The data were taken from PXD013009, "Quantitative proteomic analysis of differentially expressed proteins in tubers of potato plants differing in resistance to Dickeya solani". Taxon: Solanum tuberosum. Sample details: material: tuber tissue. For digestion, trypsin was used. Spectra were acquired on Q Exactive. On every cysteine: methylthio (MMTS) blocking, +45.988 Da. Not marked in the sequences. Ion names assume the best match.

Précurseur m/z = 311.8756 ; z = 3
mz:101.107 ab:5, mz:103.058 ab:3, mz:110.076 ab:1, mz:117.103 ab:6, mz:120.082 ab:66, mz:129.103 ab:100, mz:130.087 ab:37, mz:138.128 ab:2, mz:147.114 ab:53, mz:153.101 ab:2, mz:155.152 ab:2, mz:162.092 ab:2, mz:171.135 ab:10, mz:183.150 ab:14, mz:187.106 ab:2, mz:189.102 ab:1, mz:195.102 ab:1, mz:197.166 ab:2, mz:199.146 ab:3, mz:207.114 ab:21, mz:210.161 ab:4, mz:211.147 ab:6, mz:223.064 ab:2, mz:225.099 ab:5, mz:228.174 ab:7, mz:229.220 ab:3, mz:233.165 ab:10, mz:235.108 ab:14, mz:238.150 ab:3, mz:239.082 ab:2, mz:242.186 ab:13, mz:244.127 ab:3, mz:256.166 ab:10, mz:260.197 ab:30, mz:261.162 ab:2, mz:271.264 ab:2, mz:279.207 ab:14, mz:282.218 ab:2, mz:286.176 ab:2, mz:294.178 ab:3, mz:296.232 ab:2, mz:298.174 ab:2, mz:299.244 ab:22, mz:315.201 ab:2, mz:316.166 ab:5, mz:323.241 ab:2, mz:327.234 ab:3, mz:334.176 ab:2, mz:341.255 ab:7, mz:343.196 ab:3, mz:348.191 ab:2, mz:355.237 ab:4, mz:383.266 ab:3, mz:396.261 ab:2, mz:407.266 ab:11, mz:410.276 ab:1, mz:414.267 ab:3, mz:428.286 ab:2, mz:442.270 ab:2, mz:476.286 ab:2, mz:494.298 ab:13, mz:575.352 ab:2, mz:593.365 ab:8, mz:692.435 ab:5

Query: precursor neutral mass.
932.605 Da, from (m/z − 1.00728) × 3.

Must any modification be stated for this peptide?
Nope.

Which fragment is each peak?
147.114 -> y1+; 260.197 -> y2+; 407.266 -> y3+; 494.298 -> y4+; 593.365 -> y5+; 692.435 -> y6+; 242.186 -> b2+; 341.255 -> b3+; 129.103 -> y1-H2O+; 130.087 -> y1-NH3+; 476.286 -> y4-H2O+; 575.352 -> y5-H2O+; 323.241 -> b3-H2O+; 187.106 -> internal-VS; 199.146 -> internal-VV; 207.114 -> internal-SF-CO; 233.165 -> internal-FL-CO; 235.108 -> internal-SF; 261.162 -> internal-FL; 286.176 -> internal-VVS; 316.166 -> internal-VSF-H2O; 334.176 -> internal-VSF; 348.191 -> internal-SFL; 101.107 -> Imm-K; 120.082 -> Imm-F

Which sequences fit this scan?
IKVVSFLK
Probability correct: 0.99

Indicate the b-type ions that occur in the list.
b2 and b3.

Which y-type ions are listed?
y1, y2, y3, y4, y5 and y6.

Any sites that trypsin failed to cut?
After K2; 1 in total.

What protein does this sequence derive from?
Alpha-1,4 glucan phosphorylase L-1 isozyme, chloroplastic/amyloplastic (P04045), residues 671 to 678 (not unique: other genes encoding it, 2).